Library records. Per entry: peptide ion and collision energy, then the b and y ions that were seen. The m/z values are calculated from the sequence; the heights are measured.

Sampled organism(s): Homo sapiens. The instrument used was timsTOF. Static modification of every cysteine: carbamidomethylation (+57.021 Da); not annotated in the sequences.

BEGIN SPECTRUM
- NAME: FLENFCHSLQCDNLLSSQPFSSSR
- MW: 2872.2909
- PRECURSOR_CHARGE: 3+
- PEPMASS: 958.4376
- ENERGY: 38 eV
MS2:
{349.1830, 1.000} <y3+>
{436.2150, 0.921} <y4+>
{548.2751, 0.764} <y10++>
{583.2834, 0.540} <y5+>
{680.3362, 0.854} <y6+>
{808.3948, 0.214} <y7+>
{833.3428, 0.674} <b13++>
{889.8849, 0.584} <b14++>
{895.4268, 0.596} <y8+>
{946.4269, 0.697} <b15++>
{982.4589, 0.865} <y9+>
{1095.5430, 0.562} <y10+>
{1097.4883, 0.910} <b18++>
{1148.5193, 0.832} <b9+>
{1208.6270, 0.449} <y11+>
{1219.5488, 0.966} <b20++>
END SPECTRUM

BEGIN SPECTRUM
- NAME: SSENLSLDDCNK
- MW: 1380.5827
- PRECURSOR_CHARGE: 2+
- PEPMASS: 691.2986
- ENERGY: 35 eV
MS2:
{261.1557, 0.616} <y2+>
{418.1569, 0.562} <b4+>
{421.1864, 0.902} <y3+>
{531.2409, 0.759} <b5+>
{536.2133, 1.000} <y4+>
{618.2729, 0.259} <b6+>
{651.2403, 0.420} <y5+>
{731.3570, 0.455} <b7+>
{764.3243, 0.938} <y6+>
{851.3564, 0.732} <y7+>
{964.4404, 0.428} <y8+>
{1078.4834, 0.571} <y9+>
{1207.5260, 0.455} <y10+>
END SPECTRUM

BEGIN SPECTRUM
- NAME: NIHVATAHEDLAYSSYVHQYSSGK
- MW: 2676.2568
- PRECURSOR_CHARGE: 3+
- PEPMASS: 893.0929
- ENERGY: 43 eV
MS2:
{291.1663, 0.753} <y3+>
{365.1932, 0.516} <b3+>
{422.7249, 0.903} <b8++>
{464.2616, 0.473} <b4+>
{487.2462, 0.753} <b9++>
{534.7591, 0.720} <y9++>
{544.7596, 0.333} <b10++>
{621.7911, 1.000} <y11++>
{636.8202, 0.764} <b12++>
{703.3228, 0.591} <y12++>
{805.3839, 0.839} <b15++>
{1225.5721, 0.667} <y22++>
{1242.5750, 0.097} <y11+>
{1405.6383, 0.527} <y12+>
{1476.6754, 0.774} <y13+>
{1522.7285, 0.624} <b14+>
END SPECTRUM

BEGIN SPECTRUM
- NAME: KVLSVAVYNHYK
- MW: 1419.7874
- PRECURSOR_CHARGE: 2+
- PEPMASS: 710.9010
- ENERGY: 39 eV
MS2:
{228.1707, 0.395} <b2+>
{310.1761, 0.664} <y2+>
{341.2547, 0.193} <b3+>
{428.2867, 0.529} <b4+>
{447.2350, 0.655} <y3+>
{527.3552, 0.622} <b5+>
{561.2780, 0.462} <y4+>
{598.3923, 1.000} <b6+>
{697.4607, 0.689} <b7+>
{724.3413, 0.353} <y5+>
{823.4097, 0.286} <y6+>
{860.5240, 0.412} <b8+>
{894.4468, 0.202} <y7+>
{974.5670, 0.219} <b9+>
{993.5153, 0.219} <y8+>
{1080.5472, 0.370} <y9+>
{1193.6313, 0.185} <y10+>
END SPECTRUM